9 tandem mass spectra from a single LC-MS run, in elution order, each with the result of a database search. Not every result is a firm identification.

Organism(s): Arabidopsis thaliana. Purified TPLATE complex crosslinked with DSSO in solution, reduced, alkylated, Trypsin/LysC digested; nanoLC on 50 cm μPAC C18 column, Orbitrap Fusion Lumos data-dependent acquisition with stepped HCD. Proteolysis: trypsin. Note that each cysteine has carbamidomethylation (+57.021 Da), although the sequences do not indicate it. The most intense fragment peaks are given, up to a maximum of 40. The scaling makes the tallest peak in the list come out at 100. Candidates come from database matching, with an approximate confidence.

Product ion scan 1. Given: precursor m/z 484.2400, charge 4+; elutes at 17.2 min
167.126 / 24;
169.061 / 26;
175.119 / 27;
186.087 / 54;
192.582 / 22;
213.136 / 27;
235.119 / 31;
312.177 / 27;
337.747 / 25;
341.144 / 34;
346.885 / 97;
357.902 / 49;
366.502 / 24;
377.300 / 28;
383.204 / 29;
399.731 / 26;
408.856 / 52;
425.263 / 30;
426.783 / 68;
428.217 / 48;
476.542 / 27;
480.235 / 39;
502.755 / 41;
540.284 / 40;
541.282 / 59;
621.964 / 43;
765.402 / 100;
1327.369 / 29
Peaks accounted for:
175.119: y1 +R
312.177: y2 +H
425.263: y3 +L
213.136: y3++
540.284: y4 +D
765.402: y6 +PQ
383.204: y6++
186.087: b2 +AN
169.061: b2-NH3
341.144: int NEP
Suggested sequence: ANEPHLQHNQPQDLHR [probable, 90%]
Modified residues: none; Theoretical neutral mass: 1932.9303 Da; Share of listed intensity explained: 35%; Bond coverage: 6 of 15

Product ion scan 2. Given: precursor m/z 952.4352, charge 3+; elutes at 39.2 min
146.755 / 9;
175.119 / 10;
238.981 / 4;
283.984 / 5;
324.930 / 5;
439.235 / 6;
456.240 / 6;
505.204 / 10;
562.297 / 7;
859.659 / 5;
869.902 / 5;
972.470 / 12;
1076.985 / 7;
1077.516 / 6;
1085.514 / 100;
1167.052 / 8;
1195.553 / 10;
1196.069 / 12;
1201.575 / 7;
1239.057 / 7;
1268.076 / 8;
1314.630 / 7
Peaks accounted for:
175.119: y1 +R
1314.630: y13
972.470: y19++
1085.514: y21++ +PE
1167.052: y22++ +Y
1195.553: y23++ +G
1239.057: y24++ +S
869.902: y17-NH3++
1076.985: y21-NH3++
505.204: b6-H2O
Suggested sequence: YGTGSGYPETSPSTRPYVSSNAGYGGSR [probable, 90%]
Modified residues: none; Theoretical neutral mass: 2854.2794 Da; Share of listed intensity explained: 69%; Bond coverage: 7 of 27; Protein match: Replication protein A 70 kDa DNA-binding subunit C (RPA1C, Q9FHJ6); Position in protein: 228-255

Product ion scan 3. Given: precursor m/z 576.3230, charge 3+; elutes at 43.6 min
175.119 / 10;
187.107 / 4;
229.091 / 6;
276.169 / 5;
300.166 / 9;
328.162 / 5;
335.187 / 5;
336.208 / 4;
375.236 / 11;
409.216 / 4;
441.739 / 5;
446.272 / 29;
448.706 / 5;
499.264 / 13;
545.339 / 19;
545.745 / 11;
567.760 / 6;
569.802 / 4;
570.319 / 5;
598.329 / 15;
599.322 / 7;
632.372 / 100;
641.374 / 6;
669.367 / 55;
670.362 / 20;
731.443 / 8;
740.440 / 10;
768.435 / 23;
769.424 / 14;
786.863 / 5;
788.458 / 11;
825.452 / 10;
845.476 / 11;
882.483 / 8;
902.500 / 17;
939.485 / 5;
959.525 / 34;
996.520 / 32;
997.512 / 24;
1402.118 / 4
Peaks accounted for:
175.119: y1 +R
276.169: y2 +T
375.236: y3 +V
446.272: y4 +A
545.339: y5 +V
632.372: y6 +S
731.443: y7 +V
788.458: y8 +G
845.476: y9 +G
902.500: y10 +G
959.525: y11 +G
499.264: b4
598.329: b5 +V
669.367: b6 +A
335.187: b6++
768.435: b7 +V
825.452: b8 +G
882.483: b9 +G
441.739: b9++
939.485: b10 +G
996.520: b11 +G
670.362: y15-H2O++
641.374: a6
740.440: a7
570.319: precursor-H2O+++
187.107: int VS
229.091: int GGGG
Suggested sequence: RVNEVAVGGGGVSVAVTR [secure, 99%]
Modified residues: none; Theoretical neutral mass: 1725.9486 Da; Share of listed intensity explained: 82%; Bond coverage: 14 of 17

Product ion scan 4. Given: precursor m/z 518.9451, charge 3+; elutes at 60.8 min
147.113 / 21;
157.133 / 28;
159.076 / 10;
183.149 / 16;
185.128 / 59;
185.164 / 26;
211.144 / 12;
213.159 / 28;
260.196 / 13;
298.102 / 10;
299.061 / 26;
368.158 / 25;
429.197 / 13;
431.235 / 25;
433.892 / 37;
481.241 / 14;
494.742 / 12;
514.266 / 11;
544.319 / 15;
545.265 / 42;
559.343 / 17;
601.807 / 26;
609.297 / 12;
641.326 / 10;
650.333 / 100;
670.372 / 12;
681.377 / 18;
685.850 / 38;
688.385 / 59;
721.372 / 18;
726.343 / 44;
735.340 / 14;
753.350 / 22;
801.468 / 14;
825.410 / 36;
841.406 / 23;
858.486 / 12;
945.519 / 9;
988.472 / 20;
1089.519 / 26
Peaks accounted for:
431.235: y4
544.319: y5 +I
681.377: y6 +H
841.406: y7 +C
988.472: y8 +F
494.742: y8++
1089.519: y9 +T
545.265: y9++
601.807: y10++ +L
650.333: y11++ +P
433.892: y11+++
685.850: y12++ +A
721.372: y13++ +A
185.128: b2 +IA
641.326: y11-H2O++
157.133: a2
183.149: int PL-CO
211.144: int PL
Suggested sequence: IAAPLTFCHIAQGR [secure, 99%]
Modified residues: only the fixed ones; Theoretical neutral mass: 1553.8137 Da; Share of listed intensity explained: 54%; Bond coverage: 10 of 13

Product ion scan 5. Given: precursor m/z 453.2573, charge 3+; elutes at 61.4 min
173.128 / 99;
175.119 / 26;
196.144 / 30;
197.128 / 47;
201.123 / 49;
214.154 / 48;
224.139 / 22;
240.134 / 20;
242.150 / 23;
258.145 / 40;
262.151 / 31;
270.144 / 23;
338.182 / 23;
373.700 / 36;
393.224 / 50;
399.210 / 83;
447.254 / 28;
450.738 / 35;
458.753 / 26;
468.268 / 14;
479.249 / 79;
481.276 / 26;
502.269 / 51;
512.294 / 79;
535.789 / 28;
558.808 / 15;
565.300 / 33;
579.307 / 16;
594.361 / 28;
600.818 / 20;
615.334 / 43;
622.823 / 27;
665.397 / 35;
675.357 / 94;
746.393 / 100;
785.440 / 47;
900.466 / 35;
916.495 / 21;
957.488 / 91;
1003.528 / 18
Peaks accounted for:
175.119: y1 +R
262.151: y2 +S
399.210: y3 +H
512.294: y4 +L
675.357: y5 +Y
338.182: y5++
746.393: y6 +A
373.700: y6++
916.495: y8 +GL
458.753: y8++
1003.528: y9 +S
502.269: y9++
558.808: y10++ +L
242.150: b2 +QI
224.139: b2-H2O
481.276: b5-H2O
594.361: b6-H2O
665.397: b7-H2O
214.154: a2
447.254: precursor-H2O+++
173.128: int LS-CO
201.123: int LS
240.134: int LSG-H2O
258.145: int LSG
Suggested sequence: QILSGLAYLHSR [secure, 99%]
Modified residues: none; Theoretical neutral mass: 1356.7514 Da; Share of listed intensity explained: 62%; Bond coverage: 9 of 11; Protein match: Mitogen-activated protein kinase kinase 4 (MKK4, O80397); Position in protein: 179-190

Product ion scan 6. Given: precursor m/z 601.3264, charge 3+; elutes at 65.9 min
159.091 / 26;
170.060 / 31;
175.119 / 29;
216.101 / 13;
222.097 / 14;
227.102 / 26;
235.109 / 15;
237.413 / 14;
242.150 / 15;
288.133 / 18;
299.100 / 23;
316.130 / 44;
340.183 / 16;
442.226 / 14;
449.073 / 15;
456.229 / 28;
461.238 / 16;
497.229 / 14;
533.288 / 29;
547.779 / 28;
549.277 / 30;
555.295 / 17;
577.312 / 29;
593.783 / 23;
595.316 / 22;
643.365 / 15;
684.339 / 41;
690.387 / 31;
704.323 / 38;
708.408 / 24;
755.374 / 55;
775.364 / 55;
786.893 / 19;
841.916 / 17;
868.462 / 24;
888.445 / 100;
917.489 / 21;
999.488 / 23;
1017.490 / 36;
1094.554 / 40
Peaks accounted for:
175.119: y1 +R
456.229: y4 +SGH
555.295: y5 +V
684.339: y6 +E
755.374: y7 +A
868.462: y8 +I
1094.554: y10 +PE
547.779: y10++
595.316: b6
708.408: b7 +I
577.312: b6-H2O
690.387: b7-H2O
340.183: int IPE
Suggested sequence: HVLSASIPEIAEVSGHR [secure, 99%]
Modified residues: none; Theoretical neutral mass: 1800.9482 Da; Share of listed intensity explained: 35%; Bond coverage: 8 of 16

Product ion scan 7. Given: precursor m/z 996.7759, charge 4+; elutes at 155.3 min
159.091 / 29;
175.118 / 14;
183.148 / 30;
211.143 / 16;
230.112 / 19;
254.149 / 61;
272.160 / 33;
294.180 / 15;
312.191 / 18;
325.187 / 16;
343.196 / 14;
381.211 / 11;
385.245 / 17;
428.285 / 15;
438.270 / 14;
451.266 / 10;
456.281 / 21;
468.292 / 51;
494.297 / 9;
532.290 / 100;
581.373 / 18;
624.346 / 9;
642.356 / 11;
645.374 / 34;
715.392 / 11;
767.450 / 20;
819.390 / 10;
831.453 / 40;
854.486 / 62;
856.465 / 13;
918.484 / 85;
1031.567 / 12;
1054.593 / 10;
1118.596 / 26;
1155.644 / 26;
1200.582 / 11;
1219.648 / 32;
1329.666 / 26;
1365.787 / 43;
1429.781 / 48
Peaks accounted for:
175.118: y1 +R
532.290: y4 +PM(+15.99)L
645.374: y5 +L
831.453: y6 +W
918.484: y7 +S
1031.567: y8 +I
1118.596: y9 +S
1219.648: y10 +T
1429.781: y12 +PI
715.392: y12++
272.160: b3 +GTL
385.245: b4 +L
456.281: b5 +A
642.356: b6 +W
1329.666: b12
468.292: y4-CH4SO
581.373: y5-CH4SO
767.450: y6-CH4SO
854.486: y7-CH4SO
1155.644: y10-CH4SO
1365.787: y12-CH4SO
254.149: b3-H2O
438.270: b5-H2O
624.346: b6-H2O
428.285: a5
183.148: int PI-CO
211.143: int PI
230.112: int TQ
294.180: int PIT-H2O
312.191: int PIT
325.187: int ITQ-H2O
343.196: int ITQ
159.091: imm(W)
Suggested sequence: GTLLAWDVSTERPNMIGITQVGSQPITSISWLPM(+15.99)LR [probable, 90%]
Modified residues: oxidation on M34; Theoretical neutral mass: 3983.0649 Da; Share of listed intensity explained: 93%; Bond coverage: 14 of 35

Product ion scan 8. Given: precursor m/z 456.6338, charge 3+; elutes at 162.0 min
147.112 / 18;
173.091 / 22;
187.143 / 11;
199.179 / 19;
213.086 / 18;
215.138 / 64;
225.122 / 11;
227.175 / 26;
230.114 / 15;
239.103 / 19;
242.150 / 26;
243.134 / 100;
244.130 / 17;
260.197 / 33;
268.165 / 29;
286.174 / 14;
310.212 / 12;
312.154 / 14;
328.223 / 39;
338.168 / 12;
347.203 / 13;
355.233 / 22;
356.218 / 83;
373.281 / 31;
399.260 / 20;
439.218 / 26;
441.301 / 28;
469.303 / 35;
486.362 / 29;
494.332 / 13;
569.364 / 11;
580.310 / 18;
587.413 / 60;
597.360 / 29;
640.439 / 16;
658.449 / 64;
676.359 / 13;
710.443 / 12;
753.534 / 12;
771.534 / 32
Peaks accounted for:
147.112: y1 +K
260.197: y2 +L
373.281: y3 +L
187.143: y3++
486.362: y4 +L
587.413: y5 +T
658.449: y6 +A
771.534: y7 +L
243.134: b2 +IE
356.218: b3 +L
469.303: b4 +L
597.360: b5 +Q
710.443: b6 +L
640.439: y6-H2O
225.122: b2-H2O
215.138: a2
328.223: a3
569.364: a5
173.091: int AT
199.179: int LL-CO
227.175: int LL
242.150: int LQ
268.165: int LAT-H2O
286.174: int LAT
355.233: int LLQ
399.260: int LATL
Suggested sequence: IELLQLATLLLK [secure, 99%]
Modified residues: none; Theoretical neutral mass: 1366.8799 Da; Share of listed intensity explained: 79%; Bond coverage: 10 of 11

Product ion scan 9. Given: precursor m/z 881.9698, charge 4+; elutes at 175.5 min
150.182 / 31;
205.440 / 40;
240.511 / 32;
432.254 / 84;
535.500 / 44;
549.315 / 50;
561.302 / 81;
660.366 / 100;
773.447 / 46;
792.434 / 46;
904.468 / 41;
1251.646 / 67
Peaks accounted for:
432.254: y4
561.302: y5 +E
660.366: y6 +V
773.447: y7 +L
1251.646: y11
549.315: b6
792.434: b15++
Suggested sequence: LAHGGIPQEVQNLLLEYGVEIFAEMLVEGLSR [uncertain, 60%]